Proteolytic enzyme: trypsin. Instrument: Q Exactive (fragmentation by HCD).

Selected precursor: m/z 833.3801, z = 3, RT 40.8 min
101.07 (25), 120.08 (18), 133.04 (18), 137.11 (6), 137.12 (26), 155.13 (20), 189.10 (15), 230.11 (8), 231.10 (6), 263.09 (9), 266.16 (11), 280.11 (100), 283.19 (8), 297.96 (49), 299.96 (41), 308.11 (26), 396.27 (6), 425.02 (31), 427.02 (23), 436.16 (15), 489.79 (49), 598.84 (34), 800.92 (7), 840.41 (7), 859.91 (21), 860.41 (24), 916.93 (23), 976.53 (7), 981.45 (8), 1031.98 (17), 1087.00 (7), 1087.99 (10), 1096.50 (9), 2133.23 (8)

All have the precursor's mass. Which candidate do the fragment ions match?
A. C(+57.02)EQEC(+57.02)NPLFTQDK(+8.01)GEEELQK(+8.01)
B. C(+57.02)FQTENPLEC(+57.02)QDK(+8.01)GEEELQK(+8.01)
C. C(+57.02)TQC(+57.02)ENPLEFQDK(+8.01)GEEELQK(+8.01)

(B)
Matches (b and y ions) = 5 for A, 11 for B and 5 for C.

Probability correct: 99%
Labelled peaks:
280.11: a2
308.11: b2
137.12: y1-H2O
101.07: Q immonium
860.41: y14^2+i
916.93: y15^2
859.91: y14^2
155.13: y1
133.04: a1
120.08: F immonium
1031.98: y17^2
436.16: b3
266.16: y2-NH3
283.19: y2
981.45: y16^2
230.11: int(QT)
976.53: y8
1087.00: y18-H2O^2
840.41: y7
396.27: y3
231.10: int(TE)